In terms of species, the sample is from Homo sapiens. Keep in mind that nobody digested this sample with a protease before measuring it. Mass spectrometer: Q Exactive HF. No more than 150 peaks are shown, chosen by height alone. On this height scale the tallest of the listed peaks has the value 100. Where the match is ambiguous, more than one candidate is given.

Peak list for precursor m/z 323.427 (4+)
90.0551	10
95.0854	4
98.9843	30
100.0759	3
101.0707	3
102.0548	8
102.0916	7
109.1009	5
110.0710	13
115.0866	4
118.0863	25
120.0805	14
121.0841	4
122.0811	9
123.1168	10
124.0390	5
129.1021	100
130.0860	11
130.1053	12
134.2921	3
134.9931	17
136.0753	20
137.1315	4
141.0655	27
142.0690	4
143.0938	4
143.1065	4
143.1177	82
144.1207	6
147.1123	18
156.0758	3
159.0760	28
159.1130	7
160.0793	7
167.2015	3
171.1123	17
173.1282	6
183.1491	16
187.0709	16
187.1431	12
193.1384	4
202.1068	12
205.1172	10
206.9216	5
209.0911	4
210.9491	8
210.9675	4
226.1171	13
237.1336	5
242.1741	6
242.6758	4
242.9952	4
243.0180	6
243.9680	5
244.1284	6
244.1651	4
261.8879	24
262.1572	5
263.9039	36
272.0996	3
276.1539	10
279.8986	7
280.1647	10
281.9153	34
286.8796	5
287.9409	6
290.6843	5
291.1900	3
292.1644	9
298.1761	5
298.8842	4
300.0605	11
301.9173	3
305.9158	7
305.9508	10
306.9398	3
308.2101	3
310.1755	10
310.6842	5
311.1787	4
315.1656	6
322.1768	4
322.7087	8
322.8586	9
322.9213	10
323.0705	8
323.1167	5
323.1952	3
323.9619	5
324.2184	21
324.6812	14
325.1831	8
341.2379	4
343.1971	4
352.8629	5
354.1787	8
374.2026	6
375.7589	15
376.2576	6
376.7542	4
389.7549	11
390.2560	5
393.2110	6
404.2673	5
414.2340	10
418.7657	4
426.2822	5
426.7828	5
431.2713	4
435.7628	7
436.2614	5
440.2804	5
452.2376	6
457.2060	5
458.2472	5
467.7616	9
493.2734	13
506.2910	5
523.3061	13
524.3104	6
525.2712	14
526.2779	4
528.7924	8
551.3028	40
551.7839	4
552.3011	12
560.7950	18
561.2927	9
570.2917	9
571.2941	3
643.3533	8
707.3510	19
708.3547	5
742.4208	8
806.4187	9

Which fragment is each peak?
{"110.0710": "imm H", "129.1021": "y1-H2O", "130.0860": "y1-NH3", "130.1053": "y1-H2O 13C", "136.0753": "imm Y", "143.1177": "a2", "144.1207": "a2 13C", "147.1123": "y1", "171.1123": "b2", "292.1644": "y2-H2O", "310.1755": "y2", "311.1787": "y2 13C", "315.1656": "internal-ADK", "343.1971": "internal-DKV", "354.1787": "y5 2+", "374.2026": "y9 3+", "393.2110": "y3-CH4SO", "414.2340": "internal-VADK", "435.7628": "y7-CH4SO 2+", "436.2614": "y7-CH4SO 2+ 13C", "457.2060": "y3", "467.7616": "y7 2+", "493.2734": "y8-CH4SO 2+", "525.2712": "y8 2+", "528.7924": "y9-CH4SO 2+", "551.7839": "y9-H2O 2+", "560.7950": "y9 2+", "561.2927": "y9 2+ 13C", "570.2917": "y4", "571.2941": "y4 13C", "643.3533": "y5-CH4SO", "707.3510": "y5", "708.3547": "y5 13C", "742.4208": "y6-CH4SO", "806.4187": "y6"}

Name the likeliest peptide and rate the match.
AVADKVHLM(+15.99)YK, very strong

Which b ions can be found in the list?
b2.

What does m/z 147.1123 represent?
Identity of m/z 147.1123: y1 - the last residue (K), charge 1+.

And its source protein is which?
E3 ubiquitin/ISG15 ligase TRIM25 (TRIM25, Q14258), residues 592 to 602.